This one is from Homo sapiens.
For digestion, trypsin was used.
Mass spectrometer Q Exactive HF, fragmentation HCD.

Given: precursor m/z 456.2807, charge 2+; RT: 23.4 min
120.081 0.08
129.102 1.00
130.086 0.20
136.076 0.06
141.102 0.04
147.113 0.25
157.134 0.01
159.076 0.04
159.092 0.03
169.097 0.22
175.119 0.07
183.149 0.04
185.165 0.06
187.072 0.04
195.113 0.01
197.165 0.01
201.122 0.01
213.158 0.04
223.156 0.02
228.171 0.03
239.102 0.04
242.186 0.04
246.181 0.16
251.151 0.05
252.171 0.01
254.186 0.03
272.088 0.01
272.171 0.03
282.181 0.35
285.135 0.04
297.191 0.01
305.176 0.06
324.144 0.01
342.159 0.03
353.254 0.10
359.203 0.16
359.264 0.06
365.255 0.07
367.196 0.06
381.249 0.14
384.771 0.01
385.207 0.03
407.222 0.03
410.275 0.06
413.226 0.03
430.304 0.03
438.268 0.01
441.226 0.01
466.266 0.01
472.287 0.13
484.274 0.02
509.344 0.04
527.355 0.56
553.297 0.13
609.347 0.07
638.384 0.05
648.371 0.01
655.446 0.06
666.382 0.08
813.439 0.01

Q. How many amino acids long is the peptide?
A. Residues: 8.

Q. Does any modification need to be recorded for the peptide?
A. Yes. Mods: formylation on the N-terminus.

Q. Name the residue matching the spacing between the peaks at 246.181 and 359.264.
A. Difference 113.083, in line with leucine or isoleucine (L/I) (residue mass 113.084).

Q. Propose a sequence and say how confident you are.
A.
  (fo)-DLKPAIVK | 0.90

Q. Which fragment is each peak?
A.
y_1-H2O 129.10
y_1-NH3 130.09
y_1 147.11
y_2-H2O 228.17
b_2-H2O 239.10
y_2 246.18
internal PAI 282.18
internal KPA 297.19
y_3 359.26
b_3-H2O 367.20
internal PAIV 381.25
y_7^2 384.77
b_3 385.21
internal LKPA 410.28
y_4 430.30
y_5 527.36
b_5 553.30
a_6 638.38
b_6-H2O 648.37
y_6 655.45
b_6 666.38

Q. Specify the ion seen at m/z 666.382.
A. At m/z 666.382 the ion is b_6, which denotes the first 6 residues (DLKPAI), charge 1+.

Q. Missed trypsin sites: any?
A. Count: 0.

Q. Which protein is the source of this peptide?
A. Pregnancy zone protein (PZP, P20742), residues 1447 to 1454; it is shared, with other genes numbering 2.

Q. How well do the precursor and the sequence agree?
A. By calculation the m/z is 456.2817, which means an error of -2.1 ppm.